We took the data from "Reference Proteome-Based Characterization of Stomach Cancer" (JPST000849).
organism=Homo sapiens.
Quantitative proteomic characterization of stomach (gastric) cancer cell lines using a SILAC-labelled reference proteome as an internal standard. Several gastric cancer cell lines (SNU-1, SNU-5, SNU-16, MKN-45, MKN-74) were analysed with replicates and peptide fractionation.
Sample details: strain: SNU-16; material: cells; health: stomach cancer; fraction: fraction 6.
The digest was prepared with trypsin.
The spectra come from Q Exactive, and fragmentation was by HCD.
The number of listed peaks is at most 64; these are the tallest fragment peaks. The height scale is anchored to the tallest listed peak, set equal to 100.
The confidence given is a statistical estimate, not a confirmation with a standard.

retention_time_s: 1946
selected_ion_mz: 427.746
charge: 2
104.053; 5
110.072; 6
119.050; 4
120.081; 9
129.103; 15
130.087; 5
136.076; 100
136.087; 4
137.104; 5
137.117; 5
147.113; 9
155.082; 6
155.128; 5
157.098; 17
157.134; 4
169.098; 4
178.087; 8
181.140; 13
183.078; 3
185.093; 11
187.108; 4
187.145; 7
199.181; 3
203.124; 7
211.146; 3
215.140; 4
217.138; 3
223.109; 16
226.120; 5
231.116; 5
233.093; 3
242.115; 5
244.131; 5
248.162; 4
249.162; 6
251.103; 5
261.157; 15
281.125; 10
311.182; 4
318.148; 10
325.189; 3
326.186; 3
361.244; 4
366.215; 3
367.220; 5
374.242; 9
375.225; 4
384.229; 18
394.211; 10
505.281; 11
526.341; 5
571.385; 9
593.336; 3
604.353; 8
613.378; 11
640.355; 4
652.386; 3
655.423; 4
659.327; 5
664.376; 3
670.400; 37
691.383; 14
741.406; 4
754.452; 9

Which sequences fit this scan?
SPGSVVFR[+6.0201] (very high)

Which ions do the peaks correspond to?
[(181.140, "y1"), (526.341, "y4"), (613.378, "y5"), (670.400, "y6"), (384.229, "y7^2"), (185.093, "b2"), (242.115, "b3"), (311.182, "y2-17"), (652.386, "y6-18"), (375.225, "y7-18^2"), (157.098, "a2"), (226.120, "int. GSV-18"), (244.131, "int. GSV"), (120.081, "immonium F")]

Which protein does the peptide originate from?
Renin receptor (ATP6AP2, O75787), residues 24 to 31.